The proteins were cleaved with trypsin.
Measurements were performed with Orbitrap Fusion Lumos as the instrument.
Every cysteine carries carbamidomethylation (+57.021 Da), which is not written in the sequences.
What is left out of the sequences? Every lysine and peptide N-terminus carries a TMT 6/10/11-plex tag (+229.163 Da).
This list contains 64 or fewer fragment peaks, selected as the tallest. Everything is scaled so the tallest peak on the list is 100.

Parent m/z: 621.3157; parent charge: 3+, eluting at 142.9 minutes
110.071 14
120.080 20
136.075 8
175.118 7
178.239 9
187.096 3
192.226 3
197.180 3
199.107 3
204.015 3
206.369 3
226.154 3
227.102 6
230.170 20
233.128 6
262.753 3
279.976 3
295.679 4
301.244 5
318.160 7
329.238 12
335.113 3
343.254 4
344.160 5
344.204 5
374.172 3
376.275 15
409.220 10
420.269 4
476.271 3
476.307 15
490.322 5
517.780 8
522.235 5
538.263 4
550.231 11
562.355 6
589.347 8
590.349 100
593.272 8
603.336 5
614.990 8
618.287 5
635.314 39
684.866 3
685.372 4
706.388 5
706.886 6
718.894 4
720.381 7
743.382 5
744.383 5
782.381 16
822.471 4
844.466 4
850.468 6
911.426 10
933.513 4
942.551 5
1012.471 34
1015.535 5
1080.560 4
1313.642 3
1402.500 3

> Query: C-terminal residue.
R, that is, arginine.

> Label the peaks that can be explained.
imm F (120.080), imm Y (136.075), y1 (175.118), internal-PE-CO (199.107), internal-PE (227.102), whole tag (230.170), a1 (301.244), y5++ (318.160), b1 (329.238), internal-EFP (374.172), y3 (409.220), b2 (476.307), internal-FNPY (522.235), y4 (538.263), a3 (562.355), b3 (590.349), y5-NH3 (618.287), y5 (635.314), y6 (782.381), a5 (822.471), b5 (850.468), y7 (911.426), b6-H2O (933.513), y8 (1012.471), b7 (1080.560)

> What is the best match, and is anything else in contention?
#1 VFNPYTEFPEFSR	very strong, 99%

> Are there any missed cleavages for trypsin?
None.